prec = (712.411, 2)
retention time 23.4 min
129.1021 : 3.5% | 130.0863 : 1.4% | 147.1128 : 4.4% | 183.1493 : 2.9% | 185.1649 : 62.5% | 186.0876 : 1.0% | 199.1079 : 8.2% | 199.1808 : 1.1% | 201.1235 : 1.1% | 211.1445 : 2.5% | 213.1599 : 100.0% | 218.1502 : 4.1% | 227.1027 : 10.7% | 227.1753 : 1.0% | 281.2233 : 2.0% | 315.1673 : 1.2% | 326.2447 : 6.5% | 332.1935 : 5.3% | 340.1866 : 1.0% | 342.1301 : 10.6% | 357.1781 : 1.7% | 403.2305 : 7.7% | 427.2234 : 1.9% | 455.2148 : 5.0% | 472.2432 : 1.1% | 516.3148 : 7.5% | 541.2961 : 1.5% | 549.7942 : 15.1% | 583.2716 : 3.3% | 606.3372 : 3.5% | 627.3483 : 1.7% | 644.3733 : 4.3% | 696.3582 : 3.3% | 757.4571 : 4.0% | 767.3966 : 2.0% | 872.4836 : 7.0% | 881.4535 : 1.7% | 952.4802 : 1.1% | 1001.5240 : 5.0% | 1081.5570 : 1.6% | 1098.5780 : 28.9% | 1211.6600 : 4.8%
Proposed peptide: VILPEDLQLANAK
Confidence in the match: 0.99
Elemental formula: C64H110N16O20
Monoisotopic mass: 1422.8082 Da
Backbone bonds with an ion: 11 of 12
Annotated peaks:
| m/z | ion |
|---|---|
| 129.1021 | y1-H2O |
| 130.0863 | y1-NH3 |
| 147.1128 | y1 |
| 183.1493 | internal LP-CO |
| 185.1649 | a2 |
| 186.0876 | internal AN |
| 199.1079 | internal PE-CO |
| 199.1808 | internal IL-CO |
| 201.1235 | y2-NH3 |
| 211.1445 | internal LP |
| 213.1599 | b2 |
| 218.1502 | y2 |
| 227.1027 | internal PE |
| 227.1753 | internal IL |
| 315.1673 | y3-NH3 |
| 326.2447 | b3 |
| 332.1935 | y3 |
| 340.1866 | internal LPE |
| 342.1301 | internal PED |
| 357.1781 | internal DLQ |
| 403.2305 | y4 |
| 455.2148 | internal LPED |
| 516.3148 | y5 |
| 549.7942 | y10++ |
| 583.2716 | internal PEDLQ |
| 606.3372 | y11++ |
| 627.3483 | y6-NH3 |
| 644.3733 | y6 |
| 696.3582 | internal PEDLQL |
| 757.4571 | y7 |
| 872.4836 | y8 |
| 1001.5240 | y9 |
| 1081.5570 | y10-NH3 |
| 1098.5780 | y10 |
| 1211.6600 | y11 |

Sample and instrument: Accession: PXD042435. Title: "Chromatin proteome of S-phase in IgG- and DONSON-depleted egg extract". This sample is of Xenopus laevis origin. Recorded for this sample: material: egg extract replicating chromatin; fraction: band 09. For digestion, trypsin was used. The measurements were made on Orbitrap Fusion Lumos.